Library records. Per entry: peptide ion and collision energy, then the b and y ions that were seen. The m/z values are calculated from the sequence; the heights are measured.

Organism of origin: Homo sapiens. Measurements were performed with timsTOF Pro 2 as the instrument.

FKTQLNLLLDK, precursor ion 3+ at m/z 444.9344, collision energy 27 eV
262.140[566][y2]  276.171[484][b2]  309.684[573][b5(2+)]  366.706[541][b6(2+)]
375.224[763][y3]  377.218[414][b3]  488.308[649][y4]  505.277[662][b4]
529.316[490][y9(2+)]  593.364[560][y10(2+)]  601.392[433][y5]  618.361[623][b5]
715.435[509][y6]  732.404[999][b6]  828.519[337][y7]  845.488[573][b7]
958.572[445][b8]  1057.625[127][y9]

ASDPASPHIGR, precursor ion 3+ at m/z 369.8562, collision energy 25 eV
241.645[494][y4(2+)]  290.172[393][y5(2+)]  333.688[375][y6(2+)]  345.224[245][y3]
482.283[415][y4]  579.336[999][y5]  666.368[191][y6]  737.405[490][y7]
834.458[371][y8]

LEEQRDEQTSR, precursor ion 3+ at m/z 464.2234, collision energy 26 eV
262.151[87][y2]  363.199[116][y3]  446.218[56][y7(2+)]  491.257[125][y4]
510.247[97][y8(2+)]  565.260[51][b9(2+)]  574.768[735][y9(2+)]  620.300[173][y5]
639.289[999][y10(2+)]  656.336[43][b5]  735.327[47][y6]  771.363[67][b6]
891.428[58][y7]

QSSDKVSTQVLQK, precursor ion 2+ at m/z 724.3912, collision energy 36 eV
275.171[416][y2]  388.255[740][y3]  418.157[269][b4]  487.324[365][y4]
546.252[325][b5]  615.382[314][y5]  645.320[279][b6]  716.430[279][y6]
732.352[264][b7]  803.462[999][y7]  833.400[264][b8]  902.531[583][y8]
961.458[223][b9]  1030.625[350][y9]  1060.527[238][b10]  1173.611[360][b11]
1232.684[396][y11]

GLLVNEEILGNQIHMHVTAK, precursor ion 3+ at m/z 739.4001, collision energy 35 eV
284.197[595][b3]  319.198[213][y3]  383.265[704][b4]  418.266[304][y4]
468.758[248][y8(2+)]  497.308[221][b5]  555.325[221][y5]  589.809[426][y10(2+)]
618.319[321][y11(2+)]  626.351[182][b6]  674.861[656][y12(2+)]  686.365[321][y6]
731.403[287][y13(2+)]  755.393[100][b7]  795.925[999][y14(2+)]  823.424[317][y7]
860.446[439][y15(2+)]  899.967[143][b16(2+)]  917.467[517][y16(2+)]  936.508[352][y8]
967.002[773][y17(2+)]  1000.025[291][b18(2+)]  1023.544[152][y18(2+)]  1064.567[82][y9]
1178.610[278][y10]  1235.631[200][y11]  1348.715[200][y12]